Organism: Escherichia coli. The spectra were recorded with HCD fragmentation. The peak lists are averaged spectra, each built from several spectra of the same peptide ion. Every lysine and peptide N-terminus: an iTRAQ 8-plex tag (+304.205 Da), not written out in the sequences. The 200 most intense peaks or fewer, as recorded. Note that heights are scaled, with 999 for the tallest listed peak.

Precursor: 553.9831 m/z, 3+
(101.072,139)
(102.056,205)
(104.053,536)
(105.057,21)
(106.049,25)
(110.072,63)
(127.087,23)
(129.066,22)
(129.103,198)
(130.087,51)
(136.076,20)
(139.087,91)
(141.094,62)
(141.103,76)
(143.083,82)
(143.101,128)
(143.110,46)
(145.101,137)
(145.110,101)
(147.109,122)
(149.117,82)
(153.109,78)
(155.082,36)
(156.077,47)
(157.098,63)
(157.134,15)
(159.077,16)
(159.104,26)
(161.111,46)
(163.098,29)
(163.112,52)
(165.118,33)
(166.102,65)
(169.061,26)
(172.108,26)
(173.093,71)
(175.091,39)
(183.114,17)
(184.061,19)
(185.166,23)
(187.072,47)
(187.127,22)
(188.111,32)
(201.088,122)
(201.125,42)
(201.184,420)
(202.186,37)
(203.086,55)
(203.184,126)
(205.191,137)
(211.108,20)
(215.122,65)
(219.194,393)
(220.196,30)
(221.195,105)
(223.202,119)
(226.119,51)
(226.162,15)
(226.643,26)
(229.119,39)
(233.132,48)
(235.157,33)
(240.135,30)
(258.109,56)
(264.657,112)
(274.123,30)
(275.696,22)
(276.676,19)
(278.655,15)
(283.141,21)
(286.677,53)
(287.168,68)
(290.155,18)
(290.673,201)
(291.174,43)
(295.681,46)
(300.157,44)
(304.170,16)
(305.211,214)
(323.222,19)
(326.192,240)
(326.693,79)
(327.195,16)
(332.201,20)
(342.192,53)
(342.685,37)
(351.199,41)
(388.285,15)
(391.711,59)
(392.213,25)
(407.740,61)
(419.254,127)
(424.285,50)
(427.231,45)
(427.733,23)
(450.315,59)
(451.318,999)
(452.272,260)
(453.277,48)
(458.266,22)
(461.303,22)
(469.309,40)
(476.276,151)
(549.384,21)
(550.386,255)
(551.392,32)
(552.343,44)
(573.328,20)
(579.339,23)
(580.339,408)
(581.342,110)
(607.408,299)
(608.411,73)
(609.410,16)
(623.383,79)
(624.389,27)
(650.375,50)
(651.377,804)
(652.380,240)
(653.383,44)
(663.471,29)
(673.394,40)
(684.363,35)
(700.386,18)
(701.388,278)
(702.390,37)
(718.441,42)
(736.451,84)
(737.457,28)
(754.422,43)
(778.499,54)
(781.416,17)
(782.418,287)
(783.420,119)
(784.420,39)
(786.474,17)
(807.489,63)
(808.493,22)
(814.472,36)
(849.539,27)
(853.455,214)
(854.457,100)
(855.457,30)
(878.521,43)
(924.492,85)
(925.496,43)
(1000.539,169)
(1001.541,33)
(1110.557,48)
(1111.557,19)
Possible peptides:
- FQAMAAEGVK	0.99
Chemical formula: C60[13C]14H122N18[15N]2O20S
From protein: FKBP-type 22 kDa peptidyl-prolyl cis-trans isomerase (fklB, P0A9L3)
Species: Escherichia coli
Ion assignments: 101.072 = imm. Q | 102.056 = imm. E | 104.053 = imm. M | 105.057 = imm. M isotope | 129.103 = int GV-CO | 143.083 = int AA | 157.098 = int GV | 159.077 = int EG-CO | 169.061 = int EG-H2O | 173.093 = int AE-CO | 175.091 = int AM-CO | 187.072 = int EG | 201.088 = int AE | 203.086 = int AM | 226.162 = y1 2+ | 258.109 = int AEG | 274.123 = int AMA | 275.696 = y2 2+ | 305.211 = whole tag | 424.285 = a1 | 451.318 = y1 | 550.386 = y2 | 551.392 = y2 isotope | 552.343 = a2 | 580.339 = b2 | 581.342 = b2 isotope | 607.408 = y3 | 608.411 = y3 isotope | 609.410 = y3 2nd isotope | 623.383 = a3 | 624.389 = a3 isotope | 651.377 = b3 | 652.380 = b3 isotope | 653.383 = b3 2nd isotope | 718.441 = y4-H2O | 736.451 = y4 | 737.457 = y4 isotope | 754.422 = a4 | 782.418 = b4 | 783.420 = b4 isotope | 784.420 = b4 2nd isotope | 807.489 = y5 | 808.493 = y5 isotope | 853.455 = b5 | 854.457 = b5 isotope | 855.457 = b5 2nd isotope | 878.521 = y6 | 924.492 = b6 | 925.496 = b6 isotope | 1110.557 = b8 | 1111.557 = b8 isotope